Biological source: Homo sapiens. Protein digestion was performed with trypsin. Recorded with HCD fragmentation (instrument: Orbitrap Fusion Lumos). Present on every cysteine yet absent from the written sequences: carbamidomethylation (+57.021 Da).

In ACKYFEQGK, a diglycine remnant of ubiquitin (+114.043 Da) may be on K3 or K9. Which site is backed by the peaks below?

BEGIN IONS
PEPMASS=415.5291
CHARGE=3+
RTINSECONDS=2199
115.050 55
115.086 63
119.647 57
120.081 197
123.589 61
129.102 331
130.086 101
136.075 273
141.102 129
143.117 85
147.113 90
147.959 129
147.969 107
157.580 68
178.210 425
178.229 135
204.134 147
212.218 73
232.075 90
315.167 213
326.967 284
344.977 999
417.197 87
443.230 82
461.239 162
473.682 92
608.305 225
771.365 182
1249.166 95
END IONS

The evidence from y4 at 461.239, y5 at 608.305 and y6 at 771.365 fits K3 and not K9. The modification lies on K3, hence ACK[+114.0429]YFEQGK.

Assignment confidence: high
Interpreted peaks: 120.081 immonium F | 129.102 y1-H2O | 130.086 y1-NH3 | 136.075 immonium Y | 147.113 y1 | 204.134 y2 | 232.075 b2 | 315.167 y3-NH3 | 443.230 y4-H2O | 461.239 y4 | 608.305 y5 | 771.365 y6